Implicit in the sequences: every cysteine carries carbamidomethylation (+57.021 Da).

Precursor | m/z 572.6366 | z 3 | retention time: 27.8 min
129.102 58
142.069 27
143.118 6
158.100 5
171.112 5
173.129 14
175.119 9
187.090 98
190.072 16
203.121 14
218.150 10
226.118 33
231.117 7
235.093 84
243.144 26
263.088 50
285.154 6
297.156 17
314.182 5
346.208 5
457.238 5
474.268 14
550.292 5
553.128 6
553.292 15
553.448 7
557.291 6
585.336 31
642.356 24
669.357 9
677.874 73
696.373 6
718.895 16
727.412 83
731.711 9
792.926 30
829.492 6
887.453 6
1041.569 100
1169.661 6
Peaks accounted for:
mz,ion
218.150,y2 +AK
346.208,y3 +Q
474.268,y4 +Q
829.492,y6 +K[+114.0429]I
1041.569,y8 +PD
1169.661,y9 +K
585.336,y9(2+)
642.356,y10(2+) +N
677.874,y11(2+) +A
727.412,y12(2+) +V
792.926,y13(2+) +M
263.088,b2 +MM
129.102,y1-H2O
457.238,y4-NH3
669.357,y11-NH3(2+)
718.895,y12-NH3(2+)
235.093,a2
143.118,int. VA-CO
171.112,int. VA
203.121,int. MV-CO
231.117,int. MV
243.144,int. NK
285.154,int. VAN
314.182,int. ANK
ID: MMVANKPDK[+114.0429]IQQAK (0.99)
Elemental formula: C72H126N22O22S2
Share of listed intensity explained: 71%
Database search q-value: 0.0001
From protein: Sorting nexin-2 (Snx2, Q9CWK8)
Species: Mus musculus
Order not fixed by the main ion series: P7-D8, K9-I10, A13-K14

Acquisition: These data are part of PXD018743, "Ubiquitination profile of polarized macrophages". organism=Mus musculus. Experimental condition: material: macrophages; treatment: interleukin-4; extract: K-ε-GG ubiquitin remnant peptide enrichment. The proteins underwent trypsin digestion. Acquisition details: instrument Q Exactive, fragmentation HCD.